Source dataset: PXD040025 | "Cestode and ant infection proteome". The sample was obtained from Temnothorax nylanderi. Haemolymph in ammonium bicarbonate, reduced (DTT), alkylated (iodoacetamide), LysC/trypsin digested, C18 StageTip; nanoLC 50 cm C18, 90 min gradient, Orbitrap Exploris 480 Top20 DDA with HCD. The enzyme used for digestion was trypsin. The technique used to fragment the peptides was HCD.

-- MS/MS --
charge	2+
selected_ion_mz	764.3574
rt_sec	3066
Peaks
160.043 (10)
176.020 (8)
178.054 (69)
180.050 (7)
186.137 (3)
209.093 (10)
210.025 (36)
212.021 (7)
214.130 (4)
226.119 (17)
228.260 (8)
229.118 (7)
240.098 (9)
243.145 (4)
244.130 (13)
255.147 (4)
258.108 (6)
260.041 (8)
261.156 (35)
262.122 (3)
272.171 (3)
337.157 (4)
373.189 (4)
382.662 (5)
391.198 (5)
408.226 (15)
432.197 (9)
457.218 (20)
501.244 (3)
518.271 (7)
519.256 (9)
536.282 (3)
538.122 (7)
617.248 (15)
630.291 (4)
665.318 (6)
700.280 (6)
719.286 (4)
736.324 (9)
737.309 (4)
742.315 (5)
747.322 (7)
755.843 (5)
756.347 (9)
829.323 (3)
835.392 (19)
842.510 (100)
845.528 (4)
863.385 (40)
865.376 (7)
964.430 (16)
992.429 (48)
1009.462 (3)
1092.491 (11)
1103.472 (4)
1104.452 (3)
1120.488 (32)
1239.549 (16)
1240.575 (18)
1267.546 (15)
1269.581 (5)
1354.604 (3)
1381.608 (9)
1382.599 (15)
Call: (+57.02)-RQDC(+57.02)FVEQFNK
Match probability: 80%
Measured neutral mass: 1526.700 Da
Fragment assignments: 261.156 (y_2); 408.226 (y_3); 536.282 (y_4); 214.130 (b_1); 457.218 (b_3); 617.248 (b_4); 382.662 (b_5^2); 863.385 (b_6); 432.197 (b_6^2); 992.429 (b_7); 1120.488 (b_8); 1267.546 (b_9); 1381.608 (b_10); 243.145 (y_2-18); 244.130 (y_2-17); 391.198 (y_3-17); 518.271 (y_4-18); 519.256 (y_4-17); 186.137 (a_1); 835.392 (a_6); 964.430 (a_7); 1092.491 (a_8); 755.843 (prec-17^2)